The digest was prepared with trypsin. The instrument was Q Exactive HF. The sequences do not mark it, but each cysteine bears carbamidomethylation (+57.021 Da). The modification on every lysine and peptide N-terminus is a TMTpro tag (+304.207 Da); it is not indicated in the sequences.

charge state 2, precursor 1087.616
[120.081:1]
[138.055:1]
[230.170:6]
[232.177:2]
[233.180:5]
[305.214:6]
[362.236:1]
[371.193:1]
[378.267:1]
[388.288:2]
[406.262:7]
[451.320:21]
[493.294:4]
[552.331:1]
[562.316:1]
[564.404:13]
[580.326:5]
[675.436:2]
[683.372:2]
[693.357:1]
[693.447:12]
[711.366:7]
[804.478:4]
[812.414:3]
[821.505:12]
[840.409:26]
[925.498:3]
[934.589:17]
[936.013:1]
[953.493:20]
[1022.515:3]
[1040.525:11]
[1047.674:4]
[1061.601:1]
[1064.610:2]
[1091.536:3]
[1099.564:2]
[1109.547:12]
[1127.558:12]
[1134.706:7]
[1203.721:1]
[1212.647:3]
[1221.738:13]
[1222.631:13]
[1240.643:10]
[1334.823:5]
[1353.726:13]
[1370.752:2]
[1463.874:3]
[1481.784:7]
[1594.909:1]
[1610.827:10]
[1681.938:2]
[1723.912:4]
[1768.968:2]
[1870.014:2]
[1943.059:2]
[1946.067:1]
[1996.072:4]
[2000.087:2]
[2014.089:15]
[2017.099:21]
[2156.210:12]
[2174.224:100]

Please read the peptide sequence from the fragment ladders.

The precursor m/z of 1087.616 at charge 2+ translates to a neutral mass of 2173.217 Da.

The y series is read from the C-terminus and starts from water plus a proton (19.018):
y1 451.320: +432.302 = K(+304.21)
y2 564.404: +113.084 = L/I
y3 693.447: +129.043 = E
y4 821.505: +128.058 = Q
y5 934.589: +113.084 = L/I
y6 1047.674: +113.085 = L/I
y7 1134.706: +87.032 = S
y8 1221.738: +87.032 = S
y9 1334.823: +113.085 = L/I
y10 1463.874: +129.051 = E
y11 1594.909: +131.035 = M
y12 1681.938: +87.029 = S
y13 1768.968: +87.030 = S
Final y -> MH+: 405.26 = T with the terminal +304.21

b-ion ladder, read starting at the N-terminus, from a single proton (1.007):
b1 406.262: +405.255 = T with the terminal +304.21
b2 493.294: +87.032 = S
b3 580.326: +87.032 = S
b4 711.366: +131.040 = M
b5 840.409: +129.043 = E
b6 953.493: +113.084 = L/I
b7 1040.525: +87.032 = S
b8 1127.558: +87.033 = S
b9 1240.643: +113.085 = L/I
b10 1353.726: +113.083 = L/I
b11 1481.784: +128.058 = Q
b12 1610.827: +129.043 = E
b13 1723.912: +113.085 = L/I
Difference between MH+ less water and the last b ion: 432.30 = K(+304.21)

The spectrum is assigned to TSSMEISSILQELK, calculated mass 2173.216 Da. These steps cannot tell L from I.

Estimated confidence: 0.99
Assignments:
- 305.214: intact tag
- 371.193: internal LQE
- 378.267: a1
- 406.262: b1
- 451.320: y1
- 493.294: b2
- 552.331: a3
- 562.316: b3-H2O
- 564.404: y2
- 580.326: b3
- 675.436: y3-H2O
- 683.372: a4
- 693.357: b4-H2O
- 693.447: y3
- 711.366: b4
- 804.478: y4-NH3
- 812.414: a5
- 821.505: y4
- 840.409: b5
- 925.498: a6
- 934.589: y5
- 953.493: b6
- 1022.515: b7-H2O
- 1040.525: b7
- 1047.674: y6
- 1099.564: a8
- 1109.547: b8-H2O
- 1127.558: b8
- 1134.706: y7
- 1203.721: y8-H2O
- 1212.647: a9
- 1221.738: y8
- 1222.631: b9-H2O
- 1240.643: b9
- 1334.823: y9
- 1353.726: b10
- 1463.874: y10
- 1481.784: b11
- 1594.909: y11
- 1610.827: b12
- 1681.938: y12
- 1723.912: b13
- 1768.968: y13
- 2174.224: prec